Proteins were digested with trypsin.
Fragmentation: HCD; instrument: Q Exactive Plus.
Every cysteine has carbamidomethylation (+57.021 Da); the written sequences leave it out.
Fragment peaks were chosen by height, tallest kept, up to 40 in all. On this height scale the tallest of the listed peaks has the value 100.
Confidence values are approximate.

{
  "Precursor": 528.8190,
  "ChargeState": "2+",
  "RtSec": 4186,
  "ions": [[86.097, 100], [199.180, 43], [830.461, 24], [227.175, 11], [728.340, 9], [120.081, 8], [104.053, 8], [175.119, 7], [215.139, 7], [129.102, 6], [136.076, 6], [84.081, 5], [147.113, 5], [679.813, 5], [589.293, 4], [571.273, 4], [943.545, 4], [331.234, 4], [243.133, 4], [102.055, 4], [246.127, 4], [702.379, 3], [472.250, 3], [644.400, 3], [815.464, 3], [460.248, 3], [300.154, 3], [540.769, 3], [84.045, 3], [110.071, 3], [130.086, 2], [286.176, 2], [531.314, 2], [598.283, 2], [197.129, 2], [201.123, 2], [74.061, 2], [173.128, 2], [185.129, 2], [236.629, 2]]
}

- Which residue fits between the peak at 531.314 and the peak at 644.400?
  Gap of 113.086 observed, consistent with residue mass 113.084 for leucine or isoleucine (L/I).

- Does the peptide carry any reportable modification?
  No.

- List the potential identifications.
  - IIGELAEALK (prob. 99%)

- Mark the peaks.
  - y1, 147.113
- y3, 331.234
- y5, 531.314
- y6, 644.400
- y8, 830.461
- y9, 943.545
- b2, 227.175
- y1-H2O, 129.102
- y1-NH3, 130.086
- a2, 199.180
- internal LA, 185.129
- internal EL-CO, 215.139
- internal EL, 243.133
- internal IGE, 300.154
- immonium E-H2O, 84.045
- immonium K-NH3, 84.081
- immonium L/I, 86.097
- immonium E, 102.055

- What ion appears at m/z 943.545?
  m/z 943.545 is assigned as y9, that is, the last 9 residues (IGELAEALK), charge 1+.

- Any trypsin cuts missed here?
  No.

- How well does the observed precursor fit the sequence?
  Since the calculated m/z is 528.8186, the error works out to +0.7 ppm.

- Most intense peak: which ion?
  m/z 86.097 is assigned as immonium L/I, that is, the immonium ion of leucine or isoleucine.